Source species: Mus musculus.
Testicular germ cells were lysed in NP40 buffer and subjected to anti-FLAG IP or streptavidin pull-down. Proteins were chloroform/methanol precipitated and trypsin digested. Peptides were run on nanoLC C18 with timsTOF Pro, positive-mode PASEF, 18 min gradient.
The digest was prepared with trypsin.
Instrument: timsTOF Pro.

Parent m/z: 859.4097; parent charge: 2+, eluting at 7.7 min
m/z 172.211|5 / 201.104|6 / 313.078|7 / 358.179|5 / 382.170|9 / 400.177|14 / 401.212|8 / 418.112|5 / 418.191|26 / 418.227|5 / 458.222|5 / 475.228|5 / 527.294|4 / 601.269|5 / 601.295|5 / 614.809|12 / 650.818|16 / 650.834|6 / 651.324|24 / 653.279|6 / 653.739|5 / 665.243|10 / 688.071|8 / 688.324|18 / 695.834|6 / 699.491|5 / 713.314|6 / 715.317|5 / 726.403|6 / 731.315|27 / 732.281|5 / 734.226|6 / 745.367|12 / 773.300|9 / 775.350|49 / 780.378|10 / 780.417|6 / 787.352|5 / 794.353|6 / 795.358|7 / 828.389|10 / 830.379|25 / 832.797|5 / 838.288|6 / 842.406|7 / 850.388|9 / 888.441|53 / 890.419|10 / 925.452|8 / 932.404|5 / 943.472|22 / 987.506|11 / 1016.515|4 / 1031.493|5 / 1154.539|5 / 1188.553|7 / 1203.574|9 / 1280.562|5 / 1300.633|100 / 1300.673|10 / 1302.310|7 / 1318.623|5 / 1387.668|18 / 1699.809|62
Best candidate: GTATSPDTVISSAEPER
Probability: 99%
Alternatives: nothing close
Modified residues: none; Monoisotopic mass: 1716.8166 Da; Mass error: -6.9 ppm; Intensity explained: 57%; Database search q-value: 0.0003; From protein: Coiled-coil domain-containing protein 54 (Ccdc54, Q9DAL3); Location: 181-197; Species: Mus musculus; Precursor neutral mass: 1716.805 Da; Residues the ladder does not order: G1-T2, A3-T4, D7-T8, P15-R17
Matched peaks:
400.177 b5-H2O
401.212 y3
418.191 b5
601.295 y5
650.818 y12(2+)
651.324 y12(2+) 13C
688.324 y6
713.314 b8-H2O
731.315 b8
775.350 y7
780.378 y15(2+)
830.379 b9
888.441 y8
925.452 b10-H2O
943.472 b10
987.506 y9
1188.553 b13
1203.574 y11
1300.633 y12
1387.668 y13